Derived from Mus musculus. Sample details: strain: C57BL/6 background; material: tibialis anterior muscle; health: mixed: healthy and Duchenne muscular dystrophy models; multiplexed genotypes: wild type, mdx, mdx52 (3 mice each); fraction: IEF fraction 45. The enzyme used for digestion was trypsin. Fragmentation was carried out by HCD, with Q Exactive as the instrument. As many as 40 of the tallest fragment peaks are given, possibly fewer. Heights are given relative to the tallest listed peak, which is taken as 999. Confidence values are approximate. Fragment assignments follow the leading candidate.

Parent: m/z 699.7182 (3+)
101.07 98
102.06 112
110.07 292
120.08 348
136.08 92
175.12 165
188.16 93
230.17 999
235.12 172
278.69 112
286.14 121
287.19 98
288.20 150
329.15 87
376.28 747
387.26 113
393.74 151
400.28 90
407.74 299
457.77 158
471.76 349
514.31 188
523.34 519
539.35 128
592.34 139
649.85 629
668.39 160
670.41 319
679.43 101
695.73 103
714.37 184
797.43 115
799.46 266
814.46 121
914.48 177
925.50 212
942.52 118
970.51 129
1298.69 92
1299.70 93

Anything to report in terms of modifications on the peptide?
Yes (a TMT 6/10/11-plex tag on the N-terminus and a TMT 6/10/11-plex tag on K13).

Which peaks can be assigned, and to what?
| m/z | ion |
|---|---|
| 376.28 | y1 +K(+229.16) |
| 523.34 | y2 +F |
| 670.41 | y3 +F |
| 799.46 | y4 +E |
| 914.48 | y5 +D |
| 287.19 | b1 +(+229.16)-G |
| 400.28 | b2 +L |
| 278.69 | b3++ +R |
| 814.46 | b5 +EE |
| 407.74 | b5++ |
| 942.52 | b6 +Q |
| 471.76 | b6++ |
| 592.34 | b8++ +IQ |
| 1298.69 | b9 +D |
| 649.85 | b9++ |
| 714.37 | b10++ +E |
| 539.35 | b3-NH3 |
| 668.39 | b4-NH3 |
| 797.43 | b5-NH3 |
| 925.50 | b6-NH3 |
| 101.07 | Imm-Q |
| 102.06 | Imm-E |
| 120.08 | Imm-F |
| 230.17 | tag ion |
| 1299.70 | b9 isotope |

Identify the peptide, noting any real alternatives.
(+229.16)-GLREEQIQDEFFK(+229.16)
Confidence: near certain